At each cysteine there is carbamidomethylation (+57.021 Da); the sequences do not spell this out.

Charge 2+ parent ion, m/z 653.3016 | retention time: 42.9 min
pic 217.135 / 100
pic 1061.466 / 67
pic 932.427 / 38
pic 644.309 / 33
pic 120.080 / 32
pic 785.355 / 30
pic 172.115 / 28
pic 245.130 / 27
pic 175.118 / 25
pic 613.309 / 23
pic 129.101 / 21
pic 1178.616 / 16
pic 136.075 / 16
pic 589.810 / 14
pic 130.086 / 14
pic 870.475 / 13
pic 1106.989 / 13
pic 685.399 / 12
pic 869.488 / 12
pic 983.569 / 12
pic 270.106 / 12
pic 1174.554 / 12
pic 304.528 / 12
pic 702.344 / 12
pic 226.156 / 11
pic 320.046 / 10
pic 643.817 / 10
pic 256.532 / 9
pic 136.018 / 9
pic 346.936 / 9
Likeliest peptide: MIEFGDFYQR
Confidence: 99%
Formula: C60H84N14O17S
Calculated monoisotopic mass: 1304.5860 Da
Intensity explained: 57%
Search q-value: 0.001
Neutral mass: 1304.589 Da
Stretches of unproven order: G5-D6, F7-Q9
Interpreted peaks:
pic 217.135 / 100 = a2
pic 1061.466 / 67 = y8
pic 932.427 / 38 = y7
pic 644.309 / 33 = ?
pic 120.080 / 32 = imm. F
pic 785.355 / 30 = y6
pic 172.115 / 28 = ?
pic 245.130 / 27 = b2
pic 175.118 / 25 = y1
pic 613.309 / 23 = y4
pic 129.101 / 21 = ?
pic 1178.616 / 16 = ?
pic 136.075 / 16 = imm. Y
pic 589.810 / 14 = ?
pic 130.086 / 14 = ?
pic 870.475 / 13 = ?
pic 1106.989 / 13 = ?
pic 685.399 / 12 = ?
pic 869.488 / 12 = ?
pic 983.569 / 12 = ?
pic 270.106 / 12 = ?
pic 1174.554 / 12 = y9
pic 304.528 / 12 = ?
pic 702.344 / 12 = ?
pic 226.156 / 11 = ?
pic 320.046 / 10 = ?
pic 643.817 / 10 = ?
pic 256.532 / 9 = ?
pic 136.018 / 9 = ?
pic 346.936 / 9 = ?

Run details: The protease here was trypsin. Measured on Orbitrap Exploris 480 (HCD).